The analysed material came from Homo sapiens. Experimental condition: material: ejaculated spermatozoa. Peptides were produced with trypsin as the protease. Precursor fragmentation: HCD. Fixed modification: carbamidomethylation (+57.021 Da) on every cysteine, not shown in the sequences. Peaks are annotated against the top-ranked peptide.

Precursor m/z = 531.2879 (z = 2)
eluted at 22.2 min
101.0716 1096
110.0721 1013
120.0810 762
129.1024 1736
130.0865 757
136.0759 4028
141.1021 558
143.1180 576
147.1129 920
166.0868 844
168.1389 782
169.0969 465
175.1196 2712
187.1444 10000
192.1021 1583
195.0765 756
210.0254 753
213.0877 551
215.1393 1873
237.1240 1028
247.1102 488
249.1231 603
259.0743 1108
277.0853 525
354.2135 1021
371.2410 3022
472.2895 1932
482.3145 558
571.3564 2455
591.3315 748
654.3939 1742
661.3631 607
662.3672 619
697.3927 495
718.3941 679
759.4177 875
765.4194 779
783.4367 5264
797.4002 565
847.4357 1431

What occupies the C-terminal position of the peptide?
Arginine (R)

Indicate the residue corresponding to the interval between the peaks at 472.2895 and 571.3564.
Gap of 99.0669 observed, consistent with residue mass 99.0684 for valine (V).

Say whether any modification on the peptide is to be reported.
Yes, it bears oxidation on M4.

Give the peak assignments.
187.14 -> a2+ | 783.44 -> y7-CH4SO+ | 371.24 -> y3+ | 175.12 -> y1+ | 571.36 -> y5+ | 472.29 -> y4+ | 215.14 -> b2+ | 654.39 -> y6-CH4SO+ | 847.44 -> y7+ | 259.07 -> internal EM(ox)-H2O | 354.21 -> y3-NH3+ | 718.39 -> y6+ | 277.09 -> internal EM(ox) | 247.11 -> internal M(ox)V

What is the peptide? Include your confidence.
  TIEM(ox)VTPVR 99%